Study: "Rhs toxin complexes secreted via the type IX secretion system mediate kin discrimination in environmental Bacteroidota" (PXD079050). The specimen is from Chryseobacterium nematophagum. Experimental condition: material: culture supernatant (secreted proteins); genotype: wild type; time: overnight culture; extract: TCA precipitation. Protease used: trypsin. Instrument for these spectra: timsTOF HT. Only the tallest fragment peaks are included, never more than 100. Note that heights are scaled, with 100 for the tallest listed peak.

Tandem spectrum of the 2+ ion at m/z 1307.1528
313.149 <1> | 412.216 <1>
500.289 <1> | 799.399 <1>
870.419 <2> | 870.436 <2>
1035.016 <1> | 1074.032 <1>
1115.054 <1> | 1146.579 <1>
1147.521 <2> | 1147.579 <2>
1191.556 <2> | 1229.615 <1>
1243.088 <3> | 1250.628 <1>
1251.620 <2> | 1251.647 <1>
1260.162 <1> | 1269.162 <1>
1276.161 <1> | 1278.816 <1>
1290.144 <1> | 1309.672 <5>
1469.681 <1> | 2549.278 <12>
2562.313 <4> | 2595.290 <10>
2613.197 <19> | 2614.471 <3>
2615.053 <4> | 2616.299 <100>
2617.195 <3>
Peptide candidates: {"NLKNDAVDIYPSQVKDM[Oxidation]MTISSK": 0.30, "NLKNDAVDIYPSQVKDMM[Oxidation]TISSK": 0.30, "anything else": 0.40}
Fragment ions (top candidate):
- 870.436: b8+
- 1146.579: b10+